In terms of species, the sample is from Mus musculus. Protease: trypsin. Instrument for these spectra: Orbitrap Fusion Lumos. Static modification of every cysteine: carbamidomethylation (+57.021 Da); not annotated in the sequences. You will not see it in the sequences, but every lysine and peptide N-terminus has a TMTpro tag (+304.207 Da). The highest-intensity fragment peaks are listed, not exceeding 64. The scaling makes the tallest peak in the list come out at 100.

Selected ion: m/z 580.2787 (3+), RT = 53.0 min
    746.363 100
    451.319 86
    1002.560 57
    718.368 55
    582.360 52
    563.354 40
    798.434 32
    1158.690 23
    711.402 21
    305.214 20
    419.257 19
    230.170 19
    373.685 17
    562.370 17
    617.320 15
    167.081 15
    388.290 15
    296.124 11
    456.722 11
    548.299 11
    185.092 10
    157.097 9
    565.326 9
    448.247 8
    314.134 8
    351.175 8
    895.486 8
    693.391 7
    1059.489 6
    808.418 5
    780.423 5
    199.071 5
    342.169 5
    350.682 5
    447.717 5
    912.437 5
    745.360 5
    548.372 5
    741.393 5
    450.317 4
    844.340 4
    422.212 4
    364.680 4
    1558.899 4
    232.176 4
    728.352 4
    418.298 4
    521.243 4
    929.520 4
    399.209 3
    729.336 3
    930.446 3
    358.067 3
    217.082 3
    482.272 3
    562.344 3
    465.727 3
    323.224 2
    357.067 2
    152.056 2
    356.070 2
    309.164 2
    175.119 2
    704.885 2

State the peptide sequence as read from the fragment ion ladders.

A precursor at m/z 580.2787 with charge 3+ means a neutral mass of 1737.814 Da.

y series read C-terminus first; origin at water plus a proton (19.018):
y1 451.319: +432.301 = K(+304.21)
y2 582.360: +131.041 = M
y3 711.402: +129.042 = E
y4 798.434: +87.032 = S
y5 895.486: +97.052 = P
Last y ion to whole peptide (MH+): 843.34 = residues left unassigned

From a start of one proton (1.007), the b ions read from the N-terminal end:
b1 419.257: +418.250 = N with the terminal +304.21
b2 548.299: +129.042 = E
b 844.340: +296.041 = residues left unassigned

Result: NE[296.041]PSEMK, incomplete where a mass is shown.

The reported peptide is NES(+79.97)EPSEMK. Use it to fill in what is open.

Gap 296.041 -> S(+79.97)E (296.041)
Calculated mass 1737.814 Da; observed 1737.814 Da.

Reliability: 99%
Fragment assignments: 157.097 [int. PS-28]; 167.081 [int. PS-18]; 185.092 [int. PS]; 199.071 [int. SE-18]; 217.082 [int. SE]; 296.124 [int. EPS-18]; 305.214 [intact tag]; 314.134 [int. EPS]; 419.257 [b1]; 448.247 [y5^2]; 451.319 [y1]; 548.299 [b2]; 582.360 [y2]; 617.320 [b3-98]; 693.391 [y3-18]; 711.402 [y3]; 746.363 [b4-98]; 780.423 [y4-18]; 798.434 [y4]; 844.340 [b4]; 895.486 [y5]; 930.446 [b6-98]; 1059.489 [b7-98]